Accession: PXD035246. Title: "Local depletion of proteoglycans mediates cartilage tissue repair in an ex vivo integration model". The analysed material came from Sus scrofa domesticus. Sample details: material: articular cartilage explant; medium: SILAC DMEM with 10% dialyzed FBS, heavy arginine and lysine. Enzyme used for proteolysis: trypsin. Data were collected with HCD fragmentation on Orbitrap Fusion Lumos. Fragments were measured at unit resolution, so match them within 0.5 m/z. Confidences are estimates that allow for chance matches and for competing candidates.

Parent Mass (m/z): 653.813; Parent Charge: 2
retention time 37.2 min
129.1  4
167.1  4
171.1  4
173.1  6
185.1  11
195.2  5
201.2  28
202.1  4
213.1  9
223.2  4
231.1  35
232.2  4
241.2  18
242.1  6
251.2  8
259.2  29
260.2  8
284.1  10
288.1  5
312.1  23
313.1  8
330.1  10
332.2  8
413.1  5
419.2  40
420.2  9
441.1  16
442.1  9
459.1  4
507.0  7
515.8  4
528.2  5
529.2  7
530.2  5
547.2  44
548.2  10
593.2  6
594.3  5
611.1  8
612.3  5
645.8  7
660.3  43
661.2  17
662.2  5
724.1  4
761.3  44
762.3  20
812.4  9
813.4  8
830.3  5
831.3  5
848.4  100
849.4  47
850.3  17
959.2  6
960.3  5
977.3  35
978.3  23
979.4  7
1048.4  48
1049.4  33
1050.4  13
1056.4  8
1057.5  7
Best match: EEAESTLQSFR[Label:13C(6)15N(4)] [very strong]
PTMs: a heavy SILAC label on R11; Elemental formula: C48[13C]6H85N11[15N]4O22; Theoretical neutral mass: 1305.6076 Da; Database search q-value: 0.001; Order not fixed by the main ion series: none
Ions assigned:
- 848.4: y_7
- 1048.4: y_9
- 849.4: y_7+i
- 547.2: y_4
- 761.3: y_6
- 660.3: y_5
- 419.2: y_3
- 231.1: a_2
- 977.3: y_8
- 1049.4: y_9+i
- 259.2: b_2
- 978.3: y_8+i
- 312.1: b_3-H2O
- 762.3: y_6+i
- 241.2: b_2-H2O
- 661.2: y_5+i
- 441.1: b_4-H2O
- 185.1: y_1
- 330.1: b_3
- 548.2: y_4+i
- 420.2: y_3+i
- 332.2: y_2
- 529.2: y_4-H2O
- 528.2: b_5-H2O
- 831.3: y_7-NH3
- 830.3: y_7-H2O
- 459.1: b_4
- 167.1: y_1-H2O